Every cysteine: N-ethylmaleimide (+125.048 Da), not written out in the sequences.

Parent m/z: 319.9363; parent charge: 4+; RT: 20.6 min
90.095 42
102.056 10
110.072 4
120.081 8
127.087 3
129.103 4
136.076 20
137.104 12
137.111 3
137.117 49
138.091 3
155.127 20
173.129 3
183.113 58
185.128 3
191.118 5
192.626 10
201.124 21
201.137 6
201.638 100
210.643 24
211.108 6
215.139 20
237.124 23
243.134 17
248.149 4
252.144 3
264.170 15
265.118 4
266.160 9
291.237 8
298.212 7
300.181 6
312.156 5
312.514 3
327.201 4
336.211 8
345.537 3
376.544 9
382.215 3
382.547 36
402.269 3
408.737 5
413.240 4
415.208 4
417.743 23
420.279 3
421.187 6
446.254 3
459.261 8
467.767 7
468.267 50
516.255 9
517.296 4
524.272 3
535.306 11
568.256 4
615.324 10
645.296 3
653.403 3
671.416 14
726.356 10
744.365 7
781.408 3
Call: IEVTYK(+8)DEK(+8)K(+8) (99%)
PTMs: a heavy SILAC label on K6, a heavy SILAC label on K9 and a heavy SILAC label on K10 | Molecular formula: C38[13C]18H93N7[15N]6O19 | Calculated mass: 1275.7137 Da | Share of listed intensity explained: 69% | Bonds covered: 8 of 9 | Species: Drosophila melanogaster | Neutral mass: 1275.716 Da | Residues whose order the peaks leave open: I1-E2
Interpreted peaks:
mz,ion
155.127,y1
291.237,y2
420.279,y3
210.643,y3^2
535.306,y4
671.416,y5
336.211,y5^2
417.743,y6^2
468.267,y7^2
312.514,y7^3
345.537,y8^3
243.134,b2
137.117,y1-H2O
402.269,y3-H2O
201.638,y3-H2O^2
517.296,y4-H2O
653.403,y5-H2O
408.737,y6-H2O^2
459.261,y7-H2O^2
215.139,a2
173.129,internal-VT-CO
183.113,internal-VT-H2O
201.124,internal-VT
237.124,internal-TY-CO
248.149,internal-EK(+8)-H2O
252.144,internal-K(+8)D
265.118,internal-TY
266.160,internal-EK(+8)
300.181,internal-YK(+8)
415.208,internal-YK(+8)D
516.255,internal-TYK(+8)D
102.056,E immonium
136.076,Y immonium

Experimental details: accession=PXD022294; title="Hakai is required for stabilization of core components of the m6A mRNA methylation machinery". In terms of species, the sample is from Drosophila melanogaster. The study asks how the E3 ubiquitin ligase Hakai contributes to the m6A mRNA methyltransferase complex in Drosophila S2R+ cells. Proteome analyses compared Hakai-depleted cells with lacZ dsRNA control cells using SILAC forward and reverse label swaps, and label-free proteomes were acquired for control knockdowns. Experimental condition: strain: S2R+; material: cells; silac mix: Hakai knockdown (heavy) vs lacZ control knockdown (light), forward. Digested with trypsin. The measurements used Q Exactive Plus as the mass spectrometer and HCD for fragmentation.